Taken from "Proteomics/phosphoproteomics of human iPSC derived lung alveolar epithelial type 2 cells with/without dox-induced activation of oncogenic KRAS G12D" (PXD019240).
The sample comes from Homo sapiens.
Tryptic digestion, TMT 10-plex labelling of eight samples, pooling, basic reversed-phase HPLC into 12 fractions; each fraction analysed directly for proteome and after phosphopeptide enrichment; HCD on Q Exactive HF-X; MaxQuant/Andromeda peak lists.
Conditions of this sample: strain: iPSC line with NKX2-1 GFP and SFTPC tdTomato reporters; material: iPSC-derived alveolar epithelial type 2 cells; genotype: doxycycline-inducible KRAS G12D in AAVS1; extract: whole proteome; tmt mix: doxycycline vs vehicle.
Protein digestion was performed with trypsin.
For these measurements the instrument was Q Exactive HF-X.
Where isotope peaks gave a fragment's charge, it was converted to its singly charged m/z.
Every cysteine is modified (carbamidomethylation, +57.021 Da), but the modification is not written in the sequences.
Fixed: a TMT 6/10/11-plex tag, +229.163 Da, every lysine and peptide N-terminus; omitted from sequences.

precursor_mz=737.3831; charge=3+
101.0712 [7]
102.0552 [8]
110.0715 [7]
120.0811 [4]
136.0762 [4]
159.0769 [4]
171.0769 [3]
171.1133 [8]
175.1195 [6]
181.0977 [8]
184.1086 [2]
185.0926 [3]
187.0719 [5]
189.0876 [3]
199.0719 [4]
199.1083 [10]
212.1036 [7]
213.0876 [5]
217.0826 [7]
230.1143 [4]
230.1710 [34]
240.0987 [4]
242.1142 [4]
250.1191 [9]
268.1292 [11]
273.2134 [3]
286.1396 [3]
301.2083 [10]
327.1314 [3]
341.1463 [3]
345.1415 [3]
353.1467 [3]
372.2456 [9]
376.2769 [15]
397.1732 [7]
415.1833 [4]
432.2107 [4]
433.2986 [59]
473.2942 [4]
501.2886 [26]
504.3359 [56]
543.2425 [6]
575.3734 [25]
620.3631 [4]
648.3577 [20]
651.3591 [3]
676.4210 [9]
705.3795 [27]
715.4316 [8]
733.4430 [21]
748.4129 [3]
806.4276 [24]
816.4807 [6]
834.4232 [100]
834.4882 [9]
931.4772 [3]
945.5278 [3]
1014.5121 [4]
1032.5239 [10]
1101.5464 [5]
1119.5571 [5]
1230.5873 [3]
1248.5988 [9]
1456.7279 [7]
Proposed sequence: AAEFGEPTSEQTGTAAGK
Confidence: 99%
Chemical formula: C89[13C]8H154N22[15N]2O34
Calculated mass: 2209.1268 Da
Intensity explained: 89%
Taxon: Homo sapiens
Assignments:
101.0712 [7] (immonium Q)
102.0552 [8] (immonium E)
110.0715 [7] (none)
120.0811 [4] (immonium F)
136.0762 [4] (none)
159.0769 [4] (int TG)
171.0769 [3] (int TS-H2O)
171.1133 [8] (int PT-CO)
175.1195 [6] (none)
181.0977 [8] (int PT-H2O)
184.1086 [2] (none)
185.0926 [3] (none)
187.0719 [5] (int GE)
189.0876 [3] (int TS)
199.0719 [4] (int SE-H2O)
199.1083 [10] (int PT)
212.1036 [7] (int QT-H2O)
213.0876 [5] (none)
217.0826 [7] (int SE)
230.1143 [4] (int QT)
230.1710 [34] (intact tag)
240.0987 [4] (none)
242.1142 [4] (none)
250.1191 [9] (none)
268.1292 [11] (int PTS-H2O)
273.2134 [3] (a1)
286.1396 [3] (int PTS)
301.2083 [10] (b1)
327.1314 [3] (int SEQ-H2O)
341.1463 [3] (none)
345.1415 [3] (int SEQ)
353.1467 [3] (none)
372.2456 [9] (b2)
376.2769 [15] (y1)
397.1732 [7] (none)
415.1833 [4] (int EPTS)
432.2107 [4] (none)
433.2986 [59] (y2)
473.2942 [4] (a3)
501.2886 [26] (b3)
504.3359 [56] (y3)
543.2425 [6] (int PTSEQ)
575.3734 [25] (y4)
620.3631 [4] (a4)
648.3577 [20] (b4)
651.3591 [3] (none)
676.4210 [9] (y5)
705.3795 [27] (b5)
715.4316 [8] (y6-H2O)
733.4430 [21] (y6)
748.4129 [3] (none)
806.4276 [24] (a6)
816.4807 [6] (y7-H2O)
834.4232 [100] (b6)
834.4882 [9] (y7)
931.4772 [3] (b7)
945.5278 [3] (y8-NH3)
1014.5121 [4] (b8-H2O)
1032.5239 [10] (b8)
1101.5464 [5] (b9-H2O)
1119.5571 [5] (b9)
1230.5873 [3] (b10-H2O)
1248.5988 [9] (b10)
1456.7279 [7] (none)